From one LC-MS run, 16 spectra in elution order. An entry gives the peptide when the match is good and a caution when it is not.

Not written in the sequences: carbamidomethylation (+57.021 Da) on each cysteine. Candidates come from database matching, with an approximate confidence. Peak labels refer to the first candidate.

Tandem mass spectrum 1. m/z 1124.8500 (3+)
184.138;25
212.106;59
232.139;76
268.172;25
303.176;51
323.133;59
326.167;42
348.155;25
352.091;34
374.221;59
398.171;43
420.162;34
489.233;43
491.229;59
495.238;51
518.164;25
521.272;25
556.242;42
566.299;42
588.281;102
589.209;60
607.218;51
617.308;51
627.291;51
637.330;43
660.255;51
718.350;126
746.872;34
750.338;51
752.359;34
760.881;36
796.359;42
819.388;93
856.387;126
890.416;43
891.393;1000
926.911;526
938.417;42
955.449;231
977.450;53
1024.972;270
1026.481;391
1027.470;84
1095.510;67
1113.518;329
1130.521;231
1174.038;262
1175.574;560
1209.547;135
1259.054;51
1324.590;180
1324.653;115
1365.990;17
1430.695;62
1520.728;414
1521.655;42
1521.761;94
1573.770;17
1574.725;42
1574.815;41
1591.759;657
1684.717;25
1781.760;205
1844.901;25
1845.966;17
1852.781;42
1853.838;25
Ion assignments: 232.139 [y2 +GR], 303.176 [y3 +A], 374.221 [y4 +A], 489.233 [y5 +D], 617.308 [y6 +Q], 718.350 [y7 +T], 819.388 [y8 +T], 890.416 [y9 +A], 977.450 [y10 +S], 1175.574 [y12 +PT], 588.281 [y12^2], 1430.695 [y15 +PSA], 1684.717 [y17 +SS[Phospho]], 1781.760 [y18 +P], 891.393 [y18^2], 1852.781 [y19 +A], 926.911 [y19^2], 1024.972 [y21^2 +PV], 1130.521 [y23^2 +PN], 1174.038 [y24^2 +S], 1209.547 [y25^2 +A], 556.242 [b6], 856.387 [b9 +ATQ], 955.449 [b10 +V], 1026.481 [b11 +A], 1113.518 [b12 +S], 1324.590 [b14 +PN], 1520.728 [b16 +PV], 1591.759 [b17 +A], 1324.653 [y28-H3PO4^2], 938.417 [b10-NH3], 1095.510 [b12-H2O], 1573.770 [b17-H2O], 1574.725 [b17-NH3], 1844.901 [b20-H3PO4], 352.091 [internal PSS[Phospho]]
Call: APANDSATQVASPNPVAPSS[Phospho]PSAPTSATTQDAAGR [strong]; alternatively APANDSATQVASPNPVAPS[Phospho]SPSAPTSATTQDAAGR [very weak]
Chemical formula: C135H219N42O57P
Precursor mass error: +0.4 ppm
Residues whose order the peaks leave open: A1-S6, A7-Q9, P13-N14, P15-V16, S19-S20, P21-A23, P24-T25, G34-R35

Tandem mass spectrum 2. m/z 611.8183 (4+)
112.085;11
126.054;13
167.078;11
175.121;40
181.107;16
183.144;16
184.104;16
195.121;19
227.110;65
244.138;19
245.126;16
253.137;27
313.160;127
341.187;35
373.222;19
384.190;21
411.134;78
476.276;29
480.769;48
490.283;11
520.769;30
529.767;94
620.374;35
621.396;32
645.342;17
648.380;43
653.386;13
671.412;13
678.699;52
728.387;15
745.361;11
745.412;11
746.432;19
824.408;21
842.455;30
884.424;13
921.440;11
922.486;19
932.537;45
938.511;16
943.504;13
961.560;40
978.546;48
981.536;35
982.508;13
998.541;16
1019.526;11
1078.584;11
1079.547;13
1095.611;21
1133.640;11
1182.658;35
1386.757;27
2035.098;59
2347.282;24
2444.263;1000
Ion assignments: 175.121 [y1 +R], 998.541 [y9], 1095.611 [y10 +P], 645.342 [y12^2 +PP], 1386.757 [y13 +P], 842.455 [y16^2 +PSL], 678.699 [y19^3 +PPR], 244.138 [b2 +SR], 411.134 [b3 +S[Phospho]], 529.767 [b9^2], 384.190 [y3-NH3], 1078.584 [y10-NH3], 227.110 [b2-NH3], 313.160 [b3-H3PO4], 480.769 [b9-H3PO4^2], 2444.263 [precursor], 648.380 [internal PPRPSL], 112.085 [immonium R-NH3]
Call: SRS[Phospho]PPRPSLPPPPPIGSSRPER [strong]
Chemical formula: C103H171N34O33P
Precursor mass error: -1.8 ppm
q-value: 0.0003
Residues whose order the peaks leave open: S1-R2, P4-R6, P7-L9, P14-E21

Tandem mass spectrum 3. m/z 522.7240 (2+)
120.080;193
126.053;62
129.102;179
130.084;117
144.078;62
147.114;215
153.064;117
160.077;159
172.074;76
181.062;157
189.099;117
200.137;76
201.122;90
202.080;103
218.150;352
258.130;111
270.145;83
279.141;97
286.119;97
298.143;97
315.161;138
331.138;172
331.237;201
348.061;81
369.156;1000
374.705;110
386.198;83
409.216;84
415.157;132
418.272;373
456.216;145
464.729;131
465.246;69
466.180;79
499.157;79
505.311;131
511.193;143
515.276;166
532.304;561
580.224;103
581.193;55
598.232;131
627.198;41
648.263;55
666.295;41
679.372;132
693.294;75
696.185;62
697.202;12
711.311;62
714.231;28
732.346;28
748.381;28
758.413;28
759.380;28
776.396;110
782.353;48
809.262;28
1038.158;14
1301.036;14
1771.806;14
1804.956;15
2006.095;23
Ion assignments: 147.114 [y1 +K], 218.150 [y2 +A], 331.237 [y3 +L], 418.272 [y4 +S], 532.304 [y5 +N], 679.372 [y6 +F], 129.102 [y1-H2O], 130.084 [y1-NH3], 201.122 [y2-NH3], 515.276 [y5-NH3], 374.705 [y7-H2O^2], 181.062 [b2-H3PO4], 348.061 [b3-H2O], 415.157 [b4-H3PO4], 120.080 [immonium F]
Call: [Gln->pyro-Glu]-QS[Phospho]SFNSLAK [weak]; alternatively [Gln->pyro-Glu]-QSS[Phospho]FNSLAK [weak]

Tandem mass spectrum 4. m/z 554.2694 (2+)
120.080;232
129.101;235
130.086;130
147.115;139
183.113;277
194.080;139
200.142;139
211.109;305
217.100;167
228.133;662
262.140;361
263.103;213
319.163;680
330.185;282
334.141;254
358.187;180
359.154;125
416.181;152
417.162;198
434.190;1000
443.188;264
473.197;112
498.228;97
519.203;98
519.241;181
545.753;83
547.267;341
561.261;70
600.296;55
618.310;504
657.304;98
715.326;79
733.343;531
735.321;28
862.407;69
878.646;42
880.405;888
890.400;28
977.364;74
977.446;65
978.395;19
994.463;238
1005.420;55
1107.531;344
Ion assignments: 147.115 [y1 +K], 262.140 [y2 +D], 618.310 [y5 +DIQ], 733.343 [y6 +D], 880.405 [y7 +F], 228.133 [b2 +NI], 129.101 [y1-H2O], 130.086 [y1-NH3], 600.296 [y5-H2O], 715.326 [y6-H2O], 862.407 [y7-H2O], 211.109 [b2-NH3], 473.197 [b4-NH3], 200.142 [a2], 545.753 [precursor-NH3^2], 1107.531 [precursor], 263.103 [internal FD], 120.080 [immonium F]
Call: NIFDDIQDK [very strong]
Chemical formula: C48H74N12O18
Precursor mass error: -0.1 ppm
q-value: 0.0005
Residues whose order the peaks leave open: N1-I2, D5-Q7

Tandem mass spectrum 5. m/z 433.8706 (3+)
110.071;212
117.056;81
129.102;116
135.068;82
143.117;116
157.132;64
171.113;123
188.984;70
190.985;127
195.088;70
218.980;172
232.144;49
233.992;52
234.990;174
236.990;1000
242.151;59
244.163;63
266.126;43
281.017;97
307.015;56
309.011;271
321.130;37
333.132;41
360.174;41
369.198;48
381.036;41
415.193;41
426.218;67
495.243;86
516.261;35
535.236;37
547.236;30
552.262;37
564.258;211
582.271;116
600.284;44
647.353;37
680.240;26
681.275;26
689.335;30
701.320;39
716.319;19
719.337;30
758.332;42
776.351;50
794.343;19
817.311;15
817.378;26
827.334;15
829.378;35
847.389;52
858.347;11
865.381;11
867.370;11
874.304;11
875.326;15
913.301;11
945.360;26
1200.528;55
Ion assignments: 232.144 [y2 +GR], 369.198 [y3 +H], 426.218 [y4 +G], 680.240 [y6 +SS[Phospho]], 817.311 [y7 +H], 945.360 [y9 +AG], 1200.528 [y12 +AAL], 171.113 [b2 +VA], 242.151 [b3 +A], 495.243 [y5-H3PO4], 582.271 [y6-H3PO4], 719.337 [y7-H3PO4], 360.174 [y7-H3PO4^2], 776.351 [y8-H3PO4], 847.389 [y9-H3PO4], 516.261 [y11-H3PO4^2], 143.117 [a2], 266.126 [internal AGH], 110.071 [immonium H]
Call: VAALAGHSS[Phospho]GHGR [strong]; alternatively VAALAGHS[Phospho]SGHGR [very weak]
Chemical formula: C50H83N20O19P
Precursor mass error: +1.4 ppm
Residues whose order the peaks leave open: A5-G6, S8-S9, G12-R13

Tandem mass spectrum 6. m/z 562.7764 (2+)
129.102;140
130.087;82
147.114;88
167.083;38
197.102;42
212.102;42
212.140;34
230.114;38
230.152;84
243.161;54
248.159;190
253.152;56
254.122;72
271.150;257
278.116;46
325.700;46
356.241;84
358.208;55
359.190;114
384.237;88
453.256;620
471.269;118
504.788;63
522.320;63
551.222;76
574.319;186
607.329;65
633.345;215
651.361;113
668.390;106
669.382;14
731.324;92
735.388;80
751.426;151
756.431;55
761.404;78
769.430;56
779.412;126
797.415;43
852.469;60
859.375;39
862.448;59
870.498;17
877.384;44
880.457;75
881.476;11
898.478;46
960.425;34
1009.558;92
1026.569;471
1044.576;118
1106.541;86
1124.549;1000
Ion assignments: 147.114 [y1 +K], 248.159 [y2 +T], 574.319 [y5 +PTQ], 271.150 [b3 +GGR], 384.237 [b4 +L], 877.384 [b8], 129.102 [y1-H2O], 130.087 [y1-NH3], 230.152 [y2-H2O], 358.208 [y3-H2O], 359.190 [y3-NH3], 756.431 [y7-H3PO4], 254.122 [b3-NH3], 453.256 [b5-H3PO4], 651.361 [b7-H3PO4], 731.324 [b7-H2O], 779.412 [b8-H3PO4], 859.375 [b8-H2O], 880.457 [b9-H3PO4], 960.425 [b9-H2O], 243.161 [a3], 356.241 [a4], 1124.549 [precursor], 212.102 [internal TQ-H2O], 230.114 [internal TQ]
Call: GGRLS[Phospho]PTQTK [very strong]
Chemical formula: C43H78N15O18P
Precursor mass error: -0.4 ppm
Residues whose order the peaks leave open: G1-R3, P6-Q8

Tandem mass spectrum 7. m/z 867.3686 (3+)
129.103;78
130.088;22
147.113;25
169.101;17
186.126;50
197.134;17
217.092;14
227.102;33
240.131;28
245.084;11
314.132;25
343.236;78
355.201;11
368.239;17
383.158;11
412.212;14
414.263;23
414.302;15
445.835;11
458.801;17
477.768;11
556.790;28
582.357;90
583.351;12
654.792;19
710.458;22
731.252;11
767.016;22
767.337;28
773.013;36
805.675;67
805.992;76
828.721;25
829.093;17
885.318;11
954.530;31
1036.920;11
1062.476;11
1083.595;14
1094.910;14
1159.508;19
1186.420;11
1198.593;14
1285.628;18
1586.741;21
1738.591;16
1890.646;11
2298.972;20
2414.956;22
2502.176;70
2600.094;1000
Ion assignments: 147.113 [y1 +K], 343.236 [y3 +PV], 414.263 [y4 +A], 582.357 [y6 +PA], 710.458 [y7 +K], 954.530 [y9 +DE], 477.768 [y9^2], 1198.593 [y11 +DE], 1285.628 [y12 +S], 1586.741 [y15 +GDE], 2414.956 [y23], 186.126 [b2 +GK], 412.212 [b4 +PE], 1186.420 [b12], 1890.646 [b18], 129.103 [y1-H2O], 130.088 [y1-NH3], 2600.094 [precursor], 355.201 [internal KPE]
Call: GKPES[Phospho]SSSSSGDESDEDEKPAAPVK [very weak]; alternatively GKPESS[Phospho]SSSSGDESDEDEKPAAPVK [very weak]; alternatively GKPESSS[Phospho]SSSGDESDEDEKPAAPVK [very weak]; alternatively GKPESSSS[Phospho]SSGDESDEDEKPAAPVK [very weak]

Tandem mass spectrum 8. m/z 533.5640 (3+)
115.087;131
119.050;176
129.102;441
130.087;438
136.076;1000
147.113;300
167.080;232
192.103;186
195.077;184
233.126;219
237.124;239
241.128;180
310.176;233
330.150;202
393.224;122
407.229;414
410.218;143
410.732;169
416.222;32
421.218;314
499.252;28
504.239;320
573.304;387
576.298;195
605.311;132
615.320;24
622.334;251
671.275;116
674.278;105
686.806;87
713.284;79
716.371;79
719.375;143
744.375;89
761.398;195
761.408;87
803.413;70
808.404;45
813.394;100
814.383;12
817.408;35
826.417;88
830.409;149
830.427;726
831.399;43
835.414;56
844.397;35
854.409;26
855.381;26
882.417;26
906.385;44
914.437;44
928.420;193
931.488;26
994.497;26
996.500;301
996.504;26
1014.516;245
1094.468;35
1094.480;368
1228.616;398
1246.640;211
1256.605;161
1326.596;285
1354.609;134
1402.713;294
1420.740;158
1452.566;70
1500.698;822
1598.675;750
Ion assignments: 147.113 [y1 +K], 310.176 [y2 +Y], 407.229 [y3 +P], 671.275 [y5 +PS[Phospho]], 421.218 [b3 +YTR], 605.311 [b5 +PS], 761.408 [b6 +R], 928.420 [b7 +S[Phospho]], 1452.566 [b11], 129.102 [y1-H2O], 130.087 [y1-NH3], 573.304 [y5-H3PO4], 744.375 [b6-NH3], 830.427 [b7-H3PO4], 1094.480 [b9-H3PO4], 1354.609 [b11-H3PO4], 237.124 [a2], 393.224 [a3], 1598.675 [precursor], 136.076 [immonium Y]
Call: YTRPSRS[Phospho]PS[Phospho]PYK [very strong]
Chemical formula: C64H101N19O25P2
Precursor mass error: +0.7 ppm
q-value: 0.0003
Residues whose order the peaks leave open: Y1-R3, P4-S5, P8-S9

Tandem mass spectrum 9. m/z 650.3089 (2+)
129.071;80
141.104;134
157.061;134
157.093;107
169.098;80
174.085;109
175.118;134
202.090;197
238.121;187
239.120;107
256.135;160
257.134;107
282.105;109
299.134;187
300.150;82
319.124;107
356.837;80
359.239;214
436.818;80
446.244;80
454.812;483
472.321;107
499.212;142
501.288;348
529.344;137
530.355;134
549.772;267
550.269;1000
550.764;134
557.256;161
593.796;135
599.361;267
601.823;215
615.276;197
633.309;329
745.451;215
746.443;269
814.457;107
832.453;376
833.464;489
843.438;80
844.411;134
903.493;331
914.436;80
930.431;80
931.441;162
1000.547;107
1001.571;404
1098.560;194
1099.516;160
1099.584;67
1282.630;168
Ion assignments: 175.118 [y1 +R], 359.239 [y3 +LA], 472.321 [y4 +L], 529.344 [y5 +G], 549.772 [y10^2], 299.134 [b3 +NSP], 1000.547 [y10-H3PO4], 282.105 [b3-NH3], 174.085 [a2]
Call: NSPASFS[Phospho]GLLAR [moderate]; alternatively NSPAS[Phospho]FSGLLAR [very weak]

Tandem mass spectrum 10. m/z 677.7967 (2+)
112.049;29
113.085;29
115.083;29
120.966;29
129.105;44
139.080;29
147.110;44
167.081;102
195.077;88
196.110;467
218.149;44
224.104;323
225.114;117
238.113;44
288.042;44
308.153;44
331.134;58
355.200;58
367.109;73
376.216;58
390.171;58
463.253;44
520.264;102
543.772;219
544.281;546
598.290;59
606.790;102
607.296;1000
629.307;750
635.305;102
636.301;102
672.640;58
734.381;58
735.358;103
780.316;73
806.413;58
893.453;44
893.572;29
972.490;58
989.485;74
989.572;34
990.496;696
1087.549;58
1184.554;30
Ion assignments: 147.110 [y1 +K], 218.149 [y2 +A], 376.216 [y4 +AS], 463.253 [y5 +S], 520.264 [y6 +G], 635.305 [y7 +D], 734.381 [y8 +V], 989.485 [y11 +PSA], 543.772 [y12^2 +P]
Call: TS[Phospho]PPSAVDGSASAK [moderate]; alternatively T[Phospho]SPPSAVDGSASAK [very weak]

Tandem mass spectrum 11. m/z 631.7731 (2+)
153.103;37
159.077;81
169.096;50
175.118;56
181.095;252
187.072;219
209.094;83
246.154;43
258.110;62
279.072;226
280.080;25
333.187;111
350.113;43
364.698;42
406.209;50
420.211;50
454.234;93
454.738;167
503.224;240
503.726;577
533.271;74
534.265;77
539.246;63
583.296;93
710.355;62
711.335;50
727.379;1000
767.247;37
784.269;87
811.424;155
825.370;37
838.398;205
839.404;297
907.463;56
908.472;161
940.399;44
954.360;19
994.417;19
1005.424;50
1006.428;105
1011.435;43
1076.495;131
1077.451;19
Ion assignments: 175.118 [y1 +R], 246.154 [y2 +A], 333.187 [y3 +S], 533.271 [y5 +AE], 727.379 [y7 +PP], 1005.424 [y9 +PT[Phospho]], 503.224 [y9^2], 1076.495 [y10 +A], 187.072 [b2 +DA], 258.110 [b3 +A], 710.355 [y7-NH3], 907.463 [y9-H3PO4], 454.234 [y9-H3PO4^2], 159.077 [a2], 169.096 [internal AP], 279.072 [internal PT[Phospho]], 350.113 [internal APT[Phospho]]
Call: DAAPT[Phospho]PPAESAR [very strong]
Chemical formula: C49H80N15O22P
Precursor mass error: -1.9 ppm
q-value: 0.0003
Residues whose order the peaks leave open: D1-A2, P4-T5, A8-E9

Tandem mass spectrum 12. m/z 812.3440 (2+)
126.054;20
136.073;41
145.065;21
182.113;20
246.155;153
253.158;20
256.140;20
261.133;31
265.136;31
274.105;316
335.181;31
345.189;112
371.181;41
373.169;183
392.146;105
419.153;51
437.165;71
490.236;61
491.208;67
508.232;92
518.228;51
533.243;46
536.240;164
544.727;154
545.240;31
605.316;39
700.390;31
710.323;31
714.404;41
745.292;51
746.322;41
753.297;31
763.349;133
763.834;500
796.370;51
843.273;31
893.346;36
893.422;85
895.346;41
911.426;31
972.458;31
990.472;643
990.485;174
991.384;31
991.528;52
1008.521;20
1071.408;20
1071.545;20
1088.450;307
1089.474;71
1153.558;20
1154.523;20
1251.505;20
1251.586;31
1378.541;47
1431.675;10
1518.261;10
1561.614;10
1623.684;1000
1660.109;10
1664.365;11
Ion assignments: 246.155 [y2 +AR], 991.384 [y9], 1088.450 [y10 +P], 544.727 [y10^2], 1251.505 [y11 +Y], 274.105 [b3 +TGD], 373.169 [b4 +V], 536.240 [b5 +Y], 1378.541 [b13], 710.323 [y7-NH3], 796.370 [y8-H3PO4], 893.422 [y9-H3PO4], 990.472 [y10-H3PO4], 1071.408 [y10-NH3], 1153.558 [y11-H3PO4], 753.297 [y14-NH3^2], 518.228 [b5-H2O], 763.349 [precursor-H3PO4^2], 1623.684 [precursor], 136.073 [immonium Y]
Call: TGDVYPPS[Phospho]ASAHDAR [weak]; alternatively TGDVYPPSAS[Phospho]AHDAR [weak]

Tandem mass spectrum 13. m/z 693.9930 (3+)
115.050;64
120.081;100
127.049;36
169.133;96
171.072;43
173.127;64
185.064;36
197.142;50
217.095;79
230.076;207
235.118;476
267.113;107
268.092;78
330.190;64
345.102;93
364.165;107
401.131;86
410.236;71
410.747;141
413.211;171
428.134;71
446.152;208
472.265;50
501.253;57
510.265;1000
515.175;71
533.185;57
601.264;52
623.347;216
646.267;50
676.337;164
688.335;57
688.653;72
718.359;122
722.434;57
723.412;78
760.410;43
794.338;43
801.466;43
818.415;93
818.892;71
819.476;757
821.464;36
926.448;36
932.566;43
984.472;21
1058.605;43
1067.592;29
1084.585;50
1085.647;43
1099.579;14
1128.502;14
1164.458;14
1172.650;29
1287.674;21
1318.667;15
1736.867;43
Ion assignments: 413.211 [y3 +HEK], 510.265 [y4 +P], 623.347 [y5 +L], 722.434 [y6 +V], 819.476 [y7 +P], 410.236 [y7^2], 932.566 [y8 +L], 115.050 [b2 +GG], 230.076 [b3 +D], 345.102 [b4 +D], 446.152 [b5 +T], 533.185 [b6 +S], 646.267 [b7 +I], 801.466 [y7-H2O], 428.134 [b5-H2O], 515.175 [b6-H2O], 235.118 [internal PH], 120.081 [immonium F]
Call: GGDDTSIFS[Phospho]TSLPVLPHEK [weak]; alternatively GGDDTSIFSTS[Phospho]LPVLPHEK [very weak]; alternatively GGDDTSIFST[Phospho]SLPVLPHEK [very weak]

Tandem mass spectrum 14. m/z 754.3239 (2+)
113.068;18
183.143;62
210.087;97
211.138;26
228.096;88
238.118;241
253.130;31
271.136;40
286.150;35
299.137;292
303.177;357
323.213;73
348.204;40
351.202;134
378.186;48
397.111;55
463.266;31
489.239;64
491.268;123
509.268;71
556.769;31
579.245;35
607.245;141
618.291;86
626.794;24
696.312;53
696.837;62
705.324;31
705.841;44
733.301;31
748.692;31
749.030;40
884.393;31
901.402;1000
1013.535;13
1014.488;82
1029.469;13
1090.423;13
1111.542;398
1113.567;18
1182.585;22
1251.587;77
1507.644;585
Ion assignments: 303.177 [y2 +QR], 489.239 [y4 +AD], 618.291 [y5 +E], 733.301 [y6 +D], 901.402 [y8 +PA], 1014.488 [y9 +I], 1111.542 [y10 +P], 1182.585 [y11 +A], 397.111 [b4], 607.245 [b6 +PI], 286.150 [y2-NH3], 1251.587 [y12-H3PO4], 228.096 [b3-H3PO4], 299.137 [b4-H3PO4], 509.268 [b6-H3PO4], 705.324 [precursor-H3PO4^2], 1507.644 [precursor]
Call: ASS[Phospho]APIPADEADQR [moderate]; alternatively AS[Phospho]SAPIPADEADQR [very weak]

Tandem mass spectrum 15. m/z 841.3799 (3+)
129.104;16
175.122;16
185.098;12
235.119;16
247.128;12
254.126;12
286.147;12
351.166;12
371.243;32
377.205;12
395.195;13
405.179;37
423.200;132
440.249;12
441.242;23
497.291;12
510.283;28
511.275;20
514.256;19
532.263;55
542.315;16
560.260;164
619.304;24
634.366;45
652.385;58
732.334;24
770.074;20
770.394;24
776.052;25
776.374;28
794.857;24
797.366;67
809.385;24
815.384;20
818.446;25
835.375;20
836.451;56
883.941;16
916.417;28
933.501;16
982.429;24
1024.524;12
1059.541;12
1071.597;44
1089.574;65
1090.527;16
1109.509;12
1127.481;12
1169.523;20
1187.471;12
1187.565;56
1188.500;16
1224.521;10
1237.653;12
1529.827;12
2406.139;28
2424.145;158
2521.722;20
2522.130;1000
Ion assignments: 175.122 [y1 +R], 371.243 [y3 +PV], 652.385 [y6 +PPS], 836.451 [y8 +PS], 1187.565 [y11 +PSS[Phospho]], 1169.523 [y22^2], 286.147 [b3 +[Acetyl]-AAT], 423.200 [b4 +H], 560.260 [b5 +H], 441.242 [y4-NH3], 634.366 [y6-H2O], 818.446 [y8-H2O], 1089.574 [y11-H3PO4], 1529.827 [y16-H3PO4], 797.366 [b8-H3PO4], 1109.509 [b12-H3PO4], 619.304 [b13-H3PO4^2], 794.857 [b16-H3PO4^2], 532.263 [a5], 835.375 [precursor-H2O^3], 2522.130 [precursor]
Call: [Acetyl]-AATHHPAS[Phospho]PTGGKPSS[Phospho]PSPPSPVR [very weak]; alternatively [Acetyl]-AATHHPAS[Phospho]PTGGKPSSPS[Phospho]PPSPVR [very weak]; alternatively [Acetyl]-AATHHPASPT[Phospho]GGKPSS[Phospho]PSPPSPVR [very weak]; alternatively [Acetyl]-AATHHPASPT[Phospho]GGKPSSPS[Phospho]PPSPVR [very weak]

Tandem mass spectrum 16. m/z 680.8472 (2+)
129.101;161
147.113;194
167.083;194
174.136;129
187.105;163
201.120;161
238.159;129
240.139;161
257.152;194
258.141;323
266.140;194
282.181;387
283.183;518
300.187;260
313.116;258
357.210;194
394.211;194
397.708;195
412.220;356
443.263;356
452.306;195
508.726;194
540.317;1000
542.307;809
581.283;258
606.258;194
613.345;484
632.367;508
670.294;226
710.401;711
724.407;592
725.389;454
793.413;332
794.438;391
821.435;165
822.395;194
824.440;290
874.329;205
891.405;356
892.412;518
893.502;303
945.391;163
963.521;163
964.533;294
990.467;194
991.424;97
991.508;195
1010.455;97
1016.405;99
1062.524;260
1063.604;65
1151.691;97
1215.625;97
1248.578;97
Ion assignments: 147.113 [y1 +K], 443.263 [y4 +PAQ], 540.317 [y5 +P], 724.407 [y7 +PS], 891.405 [y8 +S[Phospho]], 990.467 [y9 +V], 201.120 [b2 +IS], 300.187 [b3 +V], 129.101 [y1-H2O], 258.141 [y2-NH3], 793.413 [y8-H3PO4], 963.521 [y10-H3PO4], 282.181 [b3-H2O], 394.211 [internal PPAQ]
Call: ISVAVS[Phospho]PSPPAQK [very strong]
Chemical formula: C57H98N15O21P
Precursor mass error: -0.1 ppm
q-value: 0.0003
Residues whose order the peaks leave open: I1-S2, P7-S8, P10-Q12

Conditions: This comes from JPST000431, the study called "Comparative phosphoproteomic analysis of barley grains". Conditions of this sample: organism: Hordeum vulgare; material: seed embryo; extract: phosphopeptide enrichment (HAMMOC). The sample was digested using trypsin. Spectrometer: TripleTOF 5600.